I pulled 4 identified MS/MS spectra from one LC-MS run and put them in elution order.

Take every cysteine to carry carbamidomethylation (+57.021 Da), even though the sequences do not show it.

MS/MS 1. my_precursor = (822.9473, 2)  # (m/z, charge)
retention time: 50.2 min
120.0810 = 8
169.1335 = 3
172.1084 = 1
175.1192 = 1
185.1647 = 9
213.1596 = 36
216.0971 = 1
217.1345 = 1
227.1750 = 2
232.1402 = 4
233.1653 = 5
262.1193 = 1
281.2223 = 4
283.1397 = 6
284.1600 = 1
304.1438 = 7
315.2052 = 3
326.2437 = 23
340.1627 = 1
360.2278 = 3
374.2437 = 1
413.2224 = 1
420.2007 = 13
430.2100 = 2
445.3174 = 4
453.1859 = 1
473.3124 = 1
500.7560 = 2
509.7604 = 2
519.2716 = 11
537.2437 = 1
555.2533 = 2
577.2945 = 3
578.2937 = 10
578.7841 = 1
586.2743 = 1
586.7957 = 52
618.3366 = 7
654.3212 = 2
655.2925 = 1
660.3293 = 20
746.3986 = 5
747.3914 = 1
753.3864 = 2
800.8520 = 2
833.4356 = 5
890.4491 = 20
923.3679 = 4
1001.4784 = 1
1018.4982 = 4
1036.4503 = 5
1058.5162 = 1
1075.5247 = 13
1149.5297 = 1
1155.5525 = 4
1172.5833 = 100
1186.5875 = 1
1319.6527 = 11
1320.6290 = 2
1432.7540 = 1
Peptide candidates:
- VLLFPGQGSQVVGMGR	99%
Annotation: y_12 = 1172.5833, y_12++ = 586.7957, b_2 = 213.1596, b_3 = 326.2437, y_13++ = 660.3293, y_9 = 890.4491, y_4 = 420.2007, y_11 = 1075.5247, y_13 = 1319.6527, y_5 = 519.2716, a_2 = 185.1647, imm. F = 120.0810, y_6 = 618.3366, int. PGQ = 283.1397, y_8 = 833.4356, y_7 = 746.3986, a_4 = 445.3174, y_2 = 232.1402, y_10 = 1018.4982, y_12-NH3 = 1155.5525, int. FPGQ = 430.2100, int. PGQGSQ = 555.2533, y_10-H2O++ = 500.7560, int. LL = 227.1750, y_10++ = 509.7604, y_10-NH3 = 1001.4784, y_1 = 175.1192, int. PGQG = 340.1627, y_11-NH3 = 1058.5162, int. SQ = 216.0971, b_4 = 473.3124, int. LLF = 374.2437

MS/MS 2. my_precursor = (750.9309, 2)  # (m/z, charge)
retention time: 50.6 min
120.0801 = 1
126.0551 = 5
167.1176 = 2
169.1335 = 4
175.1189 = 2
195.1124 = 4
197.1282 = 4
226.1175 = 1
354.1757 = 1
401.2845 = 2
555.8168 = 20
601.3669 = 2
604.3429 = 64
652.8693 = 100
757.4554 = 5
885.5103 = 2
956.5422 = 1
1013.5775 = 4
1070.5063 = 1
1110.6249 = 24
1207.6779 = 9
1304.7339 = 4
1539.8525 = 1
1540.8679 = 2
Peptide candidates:
- PVPPPGAQGVAELLR	99%
Annotation: y_13++ = 652.8693, y_12++ = 604.3429, y_11 = 1110.6249, y_11++ = 555.8168, y_12 = 1207.6779, y_7 = 757.4554, a_2 = 169.1335, y_13 = 1304.7339, y_10 = 1013.5775, int. PP = 195.1124, b_2 = 197.1282, y_5 = 601.3669, y_1 = 175.1189, int. PP-CO = 167.1176, y_8 = 885.5103, y_3 = 401.2845, int. PGA = 226.1175, int. PGAQ = 354.1757

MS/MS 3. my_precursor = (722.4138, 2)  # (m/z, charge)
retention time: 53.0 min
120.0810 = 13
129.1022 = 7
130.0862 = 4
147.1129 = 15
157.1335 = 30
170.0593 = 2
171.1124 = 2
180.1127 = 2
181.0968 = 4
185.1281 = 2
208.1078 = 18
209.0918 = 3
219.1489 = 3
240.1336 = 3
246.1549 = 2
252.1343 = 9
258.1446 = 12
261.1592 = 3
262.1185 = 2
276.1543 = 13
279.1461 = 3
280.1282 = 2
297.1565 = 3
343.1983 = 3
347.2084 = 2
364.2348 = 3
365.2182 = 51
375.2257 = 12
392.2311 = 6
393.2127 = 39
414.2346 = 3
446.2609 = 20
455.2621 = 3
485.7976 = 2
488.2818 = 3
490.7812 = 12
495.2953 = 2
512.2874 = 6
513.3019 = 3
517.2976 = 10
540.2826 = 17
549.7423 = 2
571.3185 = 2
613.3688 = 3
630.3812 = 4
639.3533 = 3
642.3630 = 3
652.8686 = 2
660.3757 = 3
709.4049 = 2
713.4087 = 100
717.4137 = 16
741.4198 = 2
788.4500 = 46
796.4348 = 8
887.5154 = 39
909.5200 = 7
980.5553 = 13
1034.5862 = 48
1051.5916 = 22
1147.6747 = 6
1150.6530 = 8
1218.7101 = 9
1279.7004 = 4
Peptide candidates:
- QPAIFVASLAAVEK	99%
Annotation: precursor-H2O++ = 713.4087, y_10 = 1034.5862, y_8 = 788.4500, y_9 = 887.5154, b_4-NH3 = 393.2127, int. AI-CO = 157.1335, b_11-H2O = 1051.5916, y_4 = 446.2609, b_2-H2O = 208.1078, b_5-NH3 = 540.2826, y_7 = 717.4137, y_1 = 147.1129, b_10-H2O = 980.5553, imm. F = 120.0810, y_2 = 276.1543, y_2-H2O = 258.1446, y_3 = 375.2257, y_5 = 517.2976, y_12 = 1218.7101, b_12-H2O = 1150.6530, b_8-H2O = 796.4348, b_9-H2O = 909.5200, y_1-H2O = 129.1022, b_4-H2O = 392.2311, y_11 = 1147.6747, y_6 = 630.3812, b_13-H2O = 1279.7004, y_1-NH3 = 130.0862, b_6-NH3 = 639.3533, int. ASLA = 343.1983, b_3 = 297.1565, b_3-H2O = 279.1461, b_2-NH3 = 209.0918, int. IF = 261.1592, b_7-H2O = 709.4049, int. VA = 171.1124, b_3-NH3 = 280.1282, int. AI = 185.1281

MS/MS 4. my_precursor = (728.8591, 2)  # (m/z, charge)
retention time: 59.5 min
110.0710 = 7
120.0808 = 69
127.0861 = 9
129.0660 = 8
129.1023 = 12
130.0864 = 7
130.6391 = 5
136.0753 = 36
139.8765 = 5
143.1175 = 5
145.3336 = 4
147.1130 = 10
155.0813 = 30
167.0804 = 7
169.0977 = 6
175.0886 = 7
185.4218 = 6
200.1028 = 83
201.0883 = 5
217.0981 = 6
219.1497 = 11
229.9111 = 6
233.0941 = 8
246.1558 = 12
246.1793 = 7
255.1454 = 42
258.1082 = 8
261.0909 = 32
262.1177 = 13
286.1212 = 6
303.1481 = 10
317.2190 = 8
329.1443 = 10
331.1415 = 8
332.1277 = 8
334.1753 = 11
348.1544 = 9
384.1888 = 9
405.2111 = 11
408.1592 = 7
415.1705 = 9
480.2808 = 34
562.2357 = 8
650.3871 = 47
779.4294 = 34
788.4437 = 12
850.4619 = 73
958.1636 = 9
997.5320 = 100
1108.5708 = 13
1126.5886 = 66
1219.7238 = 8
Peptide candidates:
- AGAMEFAEGLYAVK	99%
Annotation: y_9 = 997.5320, b_3 = 200.1028, y_8 = 850.4619, imm. F = 120.0808, y_10 = 1126.5886, y_6 = 650.3871, imm. Y = 136.0753, y_4 = 480.2808, y_7 = 779.4294, int. ME = 261.0909, y_10-H2O = 1108.5708, y_1-H2O = 129.1023, int. GLYA = 405.2111, int. GLY = 334.1753, y_1 = 147.1130, a_4 = 303.1481, int. EFA = 348.1544, int. AME = 332.1277, b_2 = 129.0660, int. AEG = 258.1082, int. ME-CO = 233.0941, b_4 = 331.1415, y_3 = 317.2190, y_1-NH3 = 130.0864, int. MEF = 408.1592, y_2 = 246.1793, int. AE = 201.0883

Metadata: Species sampled: Homo sapiens. Precursors were fragmented using HCD.